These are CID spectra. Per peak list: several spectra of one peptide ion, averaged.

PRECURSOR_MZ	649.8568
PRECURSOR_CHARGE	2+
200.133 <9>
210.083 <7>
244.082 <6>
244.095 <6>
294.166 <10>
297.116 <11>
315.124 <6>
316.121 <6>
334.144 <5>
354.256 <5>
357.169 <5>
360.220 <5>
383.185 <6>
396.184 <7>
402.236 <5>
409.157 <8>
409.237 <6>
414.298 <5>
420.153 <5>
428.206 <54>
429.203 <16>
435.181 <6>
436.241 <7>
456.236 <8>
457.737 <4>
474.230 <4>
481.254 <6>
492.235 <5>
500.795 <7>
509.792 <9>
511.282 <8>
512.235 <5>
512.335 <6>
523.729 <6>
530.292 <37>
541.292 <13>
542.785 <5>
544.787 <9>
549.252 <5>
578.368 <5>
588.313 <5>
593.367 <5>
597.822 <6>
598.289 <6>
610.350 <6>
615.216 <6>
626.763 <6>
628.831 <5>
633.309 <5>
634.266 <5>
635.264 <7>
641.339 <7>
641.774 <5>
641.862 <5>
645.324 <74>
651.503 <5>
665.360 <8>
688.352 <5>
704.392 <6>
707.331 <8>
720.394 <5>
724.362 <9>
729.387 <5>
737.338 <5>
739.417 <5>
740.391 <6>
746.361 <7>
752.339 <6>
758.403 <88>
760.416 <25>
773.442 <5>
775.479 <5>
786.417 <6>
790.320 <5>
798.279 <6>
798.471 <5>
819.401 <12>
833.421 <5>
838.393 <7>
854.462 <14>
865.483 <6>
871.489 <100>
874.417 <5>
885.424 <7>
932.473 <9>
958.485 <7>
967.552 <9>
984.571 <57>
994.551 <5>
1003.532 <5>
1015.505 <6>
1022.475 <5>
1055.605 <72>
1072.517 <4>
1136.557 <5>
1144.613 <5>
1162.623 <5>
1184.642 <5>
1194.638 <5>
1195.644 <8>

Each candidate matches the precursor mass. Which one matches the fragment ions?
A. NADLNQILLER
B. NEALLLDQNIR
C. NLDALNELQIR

It is B, NEALLLDQNIR. For the b and y ions, the match counts are 1 for A, 13 for B and 2 for C.

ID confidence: 0.99
Fragment annotation: b2 = 244.095, b3-H2O = 297.116, b3 = 315.124, internal LDQ = 357.169, y3 = 402.236, b4 = 428.206, b4 isotope = 429.203, y7 2+ = 436.241, y4 = 530.292, b5 = 541.292, parent-NH3 2+ = 641.339, y5 = 645.324, y6-H2O = 740.391, y6 = 758.403, y7-NH3 = 854.462, y7 = 871.489, y8-NH3 = 967.552, y8 = 984.571, y9 = 1055.605, y10 = 1184.642